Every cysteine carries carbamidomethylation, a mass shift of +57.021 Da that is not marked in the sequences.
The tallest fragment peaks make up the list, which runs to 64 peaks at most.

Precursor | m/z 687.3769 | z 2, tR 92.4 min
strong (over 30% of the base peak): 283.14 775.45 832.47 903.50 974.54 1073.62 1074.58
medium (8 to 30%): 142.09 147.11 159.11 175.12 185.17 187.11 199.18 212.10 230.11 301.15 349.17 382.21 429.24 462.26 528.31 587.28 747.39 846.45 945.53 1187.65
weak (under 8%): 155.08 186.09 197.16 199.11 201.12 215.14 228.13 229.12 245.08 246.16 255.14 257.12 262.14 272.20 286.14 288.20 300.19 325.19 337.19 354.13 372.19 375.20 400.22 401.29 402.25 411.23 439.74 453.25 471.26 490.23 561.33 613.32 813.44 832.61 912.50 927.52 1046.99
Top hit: GATAVAAGPYINIR [probable]
Monoisotopic mass: 1372.7463 Da
Explained intensity: 51%
Backbone bonds with an ion: 9 of 13
From protein: Arginine--tRNA ligase (argS, Q6MLI2)
Identified fragments:
- 175.12: y1
- 288.20: y2
- 402.25: y3
- 775.45: y6
- 832.47: y7
- 903.50: y8
- 974.54: y9
- 1073.62: y10
- 230.11: b3
- 301.15: b4
- 400.22: b5
- 471.26: b6
- 212.10: b3-H2O
- 283.14: b4-H2O
- 382.21: b5-H2O
- 453.25: b6-H2O
- 155.08: GP internal
- 228.13: IN internal

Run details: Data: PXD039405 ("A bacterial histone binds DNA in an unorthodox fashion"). Digestion of the proteins employed trypsin. Fragmentation = HCD.